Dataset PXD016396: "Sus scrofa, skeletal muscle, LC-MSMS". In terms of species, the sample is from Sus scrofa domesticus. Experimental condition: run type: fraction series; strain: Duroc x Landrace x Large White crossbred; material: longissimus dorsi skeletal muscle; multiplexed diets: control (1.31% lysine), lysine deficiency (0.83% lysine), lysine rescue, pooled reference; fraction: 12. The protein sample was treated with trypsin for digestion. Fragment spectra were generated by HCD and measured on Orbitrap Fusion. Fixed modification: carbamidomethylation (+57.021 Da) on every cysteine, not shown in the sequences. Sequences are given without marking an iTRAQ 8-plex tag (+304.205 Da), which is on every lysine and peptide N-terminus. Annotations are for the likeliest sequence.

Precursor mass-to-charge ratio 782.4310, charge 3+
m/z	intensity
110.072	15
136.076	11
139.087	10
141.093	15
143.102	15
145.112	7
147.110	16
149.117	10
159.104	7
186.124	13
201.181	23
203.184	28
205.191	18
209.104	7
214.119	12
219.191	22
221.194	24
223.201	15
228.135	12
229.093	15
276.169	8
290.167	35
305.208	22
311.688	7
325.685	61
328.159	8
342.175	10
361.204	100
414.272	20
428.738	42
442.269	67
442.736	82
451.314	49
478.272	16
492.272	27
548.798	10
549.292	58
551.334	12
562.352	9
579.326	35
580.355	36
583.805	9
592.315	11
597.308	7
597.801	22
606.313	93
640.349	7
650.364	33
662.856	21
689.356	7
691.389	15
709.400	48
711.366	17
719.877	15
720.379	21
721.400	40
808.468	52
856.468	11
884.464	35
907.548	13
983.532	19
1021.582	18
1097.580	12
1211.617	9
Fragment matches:
451.314,y1 +K
580.355,y2 +E
709.400,y3 +E
808.468,y4 +V
1021.582,y6 +NV
442.269,b1 +H
579.326,b2 +H
290.167,b2++
650.364,b3 +A
325.685,b3++
721.400,b4 +A
361.204,b4++
884.464,b5 +Y
442.736,b5++
983.532,b6 +V
492.272,b6++
1097.580,b7 +N
549.292,b7++
1211.617,b8 +N
606.313,b8++
662.856,b9++ +L
719.877,b10++ +N
562.352,y2-H2O
691.389,y3-H2O
597.308,b8-H2O++
597.801,b8-NH3++
711.366,b10-NH3++
414.272,a1
551.334,a2
856.468,a5
186.124,internal VN-CO
209.104,internal HA
214.119,internal VN
228.135,internal NL
229.093,internal NN
328.159,internal VNN
342.175,internal NNL
110.072,imm(H)
136.076,imm(Y)
720.379,b10++ isotope
Best hit: HHAAYVNNLNVVEEK (very high, 99%)
Mass error: -1.6 ppm
Bonds covered: 14 of 14
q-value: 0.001